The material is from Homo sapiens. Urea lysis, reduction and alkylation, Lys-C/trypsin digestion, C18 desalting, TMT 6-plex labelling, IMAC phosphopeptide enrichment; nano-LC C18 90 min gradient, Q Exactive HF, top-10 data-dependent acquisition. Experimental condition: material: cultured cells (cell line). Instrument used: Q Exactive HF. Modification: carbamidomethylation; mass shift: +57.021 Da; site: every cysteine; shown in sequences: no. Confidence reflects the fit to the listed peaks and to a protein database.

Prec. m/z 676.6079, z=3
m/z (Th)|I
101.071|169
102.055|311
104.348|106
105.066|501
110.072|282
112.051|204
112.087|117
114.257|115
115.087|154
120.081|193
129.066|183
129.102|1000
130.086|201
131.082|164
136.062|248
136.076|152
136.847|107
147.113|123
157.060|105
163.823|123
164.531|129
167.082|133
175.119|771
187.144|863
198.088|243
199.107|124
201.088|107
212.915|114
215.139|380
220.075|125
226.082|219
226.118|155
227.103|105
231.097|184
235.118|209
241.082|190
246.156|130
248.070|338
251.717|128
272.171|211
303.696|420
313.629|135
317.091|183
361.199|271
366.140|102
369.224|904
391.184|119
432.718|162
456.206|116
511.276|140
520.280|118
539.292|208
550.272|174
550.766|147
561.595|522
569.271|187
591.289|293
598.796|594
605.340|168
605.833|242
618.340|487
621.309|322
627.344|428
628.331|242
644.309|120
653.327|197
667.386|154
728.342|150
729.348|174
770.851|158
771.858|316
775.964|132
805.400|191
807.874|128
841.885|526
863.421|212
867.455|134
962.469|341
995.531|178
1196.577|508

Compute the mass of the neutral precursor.
2026.802 Da, from (m/z − 1.00728) × 3.

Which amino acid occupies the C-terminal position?
Arginine, written R.

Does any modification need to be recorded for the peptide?
Modified: yes (phosphorylation on S3).

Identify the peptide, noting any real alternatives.
1) SCS(ph)ASCVPHGAKDTEWR: fairly high, 95%

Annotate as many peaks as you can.
y1 = 175.119 | y10 2+ = 598.796 | y15-H3PO4 2+ = 841.885 | y10 = 1196.577 | y8 = 962.469 | b2 = 248.070 | y13 2+ = 771.858 | imm(E) = 102.055 | y4 = 591.289 | imm(H) = 110.072 | y2 = 361.199 | b3-H3PO4 = 317.091 | y9 2+ = 550.272 | y12 2+ = 728.342 | y9 2+ iso1 = 550.766 | a2 = 220.075 | imm(R-NH3) = 112.087

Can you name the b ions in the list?
b2.

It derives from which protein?
Tyrosine-protein kinase ABL1 (ABL1, P00519), residues 716 to 732.